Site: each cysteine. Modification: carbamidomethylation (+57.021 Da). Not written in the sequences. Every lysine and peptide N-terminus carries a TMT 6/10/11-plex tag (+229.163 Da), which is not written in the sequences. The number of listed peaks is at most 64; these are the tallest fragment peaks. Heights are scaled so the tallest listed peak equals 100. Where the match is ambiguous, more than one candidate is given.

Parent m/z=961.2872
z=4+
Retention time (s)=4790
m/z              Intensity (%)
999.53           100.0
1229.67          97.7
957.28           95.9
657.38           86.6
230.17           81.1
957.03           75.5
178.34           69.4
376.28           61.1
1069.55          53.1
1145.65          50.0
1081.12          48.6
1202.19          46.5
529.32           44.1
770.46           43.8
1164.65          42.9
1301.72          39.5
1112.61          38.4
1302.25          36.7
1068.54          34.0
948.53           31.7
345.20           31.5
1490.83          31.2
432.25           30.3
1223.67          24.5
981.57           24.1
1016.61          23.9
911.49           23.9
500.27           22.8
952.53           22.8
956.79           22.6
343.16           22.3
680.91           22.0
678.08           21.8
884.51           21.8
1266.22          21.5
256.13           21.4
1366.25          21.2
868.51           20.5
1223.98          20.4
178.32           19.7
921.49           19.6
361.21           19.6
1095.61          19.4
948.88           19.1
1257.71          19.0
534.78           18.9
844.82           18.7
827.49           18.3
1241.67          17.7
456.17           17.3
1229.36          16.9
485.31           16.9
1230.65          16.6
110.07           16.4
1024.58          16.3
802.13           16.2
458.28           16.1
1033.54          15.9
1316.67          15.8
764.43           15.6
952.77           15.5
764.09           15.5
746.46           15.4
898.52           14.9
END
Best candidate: DLAQINDLQAQLEEANKEKQELQEK
Match confidence: almost certain
Mods: only the fixed ones
Mass error: -1.2 ppm
Intensity explained: 55%
Cleavages seen: 17 of 24
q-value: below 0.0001
Organism: Homo sapiens
Order not shown by the fragments: A15-E18, K19-E21, L22-E24
Ion assignments:
y1 376.28
y4 746.46
y7 2+ 680.91
y11 2+ 1016.61
y11 3+ 678.08
y12 2+ 1081.12
y13 2+ 1145.65
y13 3+ 764.09
y14 2+ 1202.19
y15 2+ 1266.22
y16 2+ 1301.72
y18 3+ 948.53
b1 345.20
b2 458.28
b3 529.32
b4 657.38
b5 770.46
b6 884.51
b7 999.53
b8 1112.61
b18 2+ 1241.67
y15-NH3 2+ 1257.71
b9-NH3 1223.67
precursor-H2O 4+ 956.79
precursor-NH3 4+ 957.03
int. IND 343.16
tag ion 230.17
precursor-NH3 4+ isotope 957.28

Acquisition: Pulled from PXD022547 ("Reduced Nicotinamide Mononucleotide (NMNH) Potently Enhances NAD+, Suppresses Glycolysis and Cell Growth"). The sample is from Homo sapiens. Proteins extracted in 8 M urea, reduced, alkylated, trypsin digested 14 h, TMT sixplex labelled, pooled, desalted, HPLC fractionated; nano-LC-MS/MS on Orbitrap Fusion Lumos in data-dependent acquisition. Recorded for this sample: material: cultured cells. Peptides were generated by digestion with trypsin. Spectra from Orbitrap Fusion Lumos, fragmentation method HCD.